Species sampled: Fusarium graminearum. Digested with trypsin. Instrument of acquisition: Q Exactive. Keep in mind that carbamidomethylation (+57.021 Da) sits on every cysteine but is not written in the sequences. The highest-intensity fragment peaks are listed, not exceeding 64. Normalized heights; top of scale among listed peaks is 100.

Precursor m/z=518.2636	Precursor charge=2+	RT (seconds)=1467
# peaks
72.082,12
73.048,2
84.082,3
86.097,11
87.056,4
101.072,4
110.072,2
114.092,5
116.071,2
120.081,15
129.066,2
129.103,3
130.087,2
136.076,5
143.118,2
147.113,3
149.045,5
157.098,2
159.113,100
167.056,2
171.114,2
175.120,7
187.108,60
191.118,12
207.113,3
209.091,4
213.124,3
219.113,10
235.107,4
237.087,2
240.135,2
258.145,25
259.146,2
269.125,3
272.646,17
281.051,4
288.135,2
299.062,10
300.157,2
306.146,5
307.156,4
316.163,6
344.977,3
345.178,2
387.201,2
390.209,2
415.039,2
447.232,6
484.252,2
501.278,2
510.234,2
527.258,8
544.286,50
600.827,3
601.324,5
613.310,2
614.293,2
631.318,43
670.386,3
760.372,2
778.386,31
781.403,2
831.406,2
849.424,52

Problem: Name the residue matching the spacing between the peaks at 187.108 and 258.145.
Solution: The observed gap, 71.037, agrees with the residue mass of alanine (A), 71.037.

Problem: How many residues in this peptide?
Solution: Length: 10 residues.

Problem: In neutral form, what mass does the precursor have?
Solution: 1034.513 Da, from (m/z − 1.00728) × 2.

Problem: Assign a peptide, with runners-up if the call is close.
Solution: SVAFSPGNTR - confident

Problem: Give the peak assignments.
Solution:
  72.082 imm(V)
  87.056 imm(N)
  120.081 imm(F)
  143.118 internal VA-CO
  159.113 a2
  171.114 internal VA
  175.120 y1
  187.108 b2
  191.118 internal AF-CO
  207.113 internal FS-CO
  219.113 internal AF
  235.107 internal FS
  240.135 b3-H2O
  258.145 b3
  269.125 internal PGN
  272.646 y5 2+
  288.135 internal AFS-H2O
  306.146 internal AFS
  307.156 y6-H2O 2+
  316.163 y6 2+
  387.201 b4-H2O
  390.209 y3
  447.232 y4
  527.258 y5-NH3
  544.286 y5
  613.310 y6-H2O
  614.293 y6-NH3
  631.318 y6
  760.372 b8
  778.386 y7
  831.406 y8-H2O
  849.424 y8

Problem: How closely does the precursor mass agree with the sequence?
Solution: The mass error is -1.8 ppm, as the calculated m/z is 518.2645.

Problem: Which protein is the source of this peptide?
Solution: EML-like second beta-propeller domain-containing protein (FUG_LOCUS355995, A0A4U9FHQ4, Gibberella zeae), residues 203 to 212.